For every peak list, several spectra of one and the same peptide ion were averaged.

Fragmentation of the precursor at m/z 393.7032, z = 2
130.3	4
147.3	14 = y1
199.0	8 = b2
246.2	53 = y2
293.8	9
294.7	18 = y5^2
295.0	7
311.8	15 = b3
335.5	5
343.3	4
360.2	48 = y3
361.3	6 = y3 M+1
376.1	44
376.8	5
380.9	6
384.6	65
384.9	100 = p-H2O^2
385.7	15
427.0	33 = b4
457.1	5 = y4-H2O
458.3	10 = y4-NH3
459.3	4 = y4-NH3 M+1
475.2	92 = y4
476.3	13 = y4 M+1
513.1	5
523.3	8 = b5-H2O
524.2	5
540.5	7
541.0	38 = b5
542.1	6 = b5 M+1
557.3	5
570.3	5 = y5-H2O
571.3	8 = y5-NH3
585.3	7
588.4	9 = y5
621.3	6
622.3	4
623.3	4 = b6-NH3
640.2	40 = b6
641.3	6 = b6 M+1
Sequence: Q(pyro)SLDNVK, confident, 99%
Formula: C33H55N9O13
Calculated mass: 785.3919 Da
Backbone bonds with an ion: 5 of 6
Protein: 2-iminobutanoate/2-iminopropanoate deaminase (ridA, P0AF93)
Residues whose order the peaks leave open: Q1-S2

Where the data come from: Sampled organism(s): Escherichia coli. Peptides were fragmented with CID. Fragment masses are of low resolution, good to about 0.5 m/z.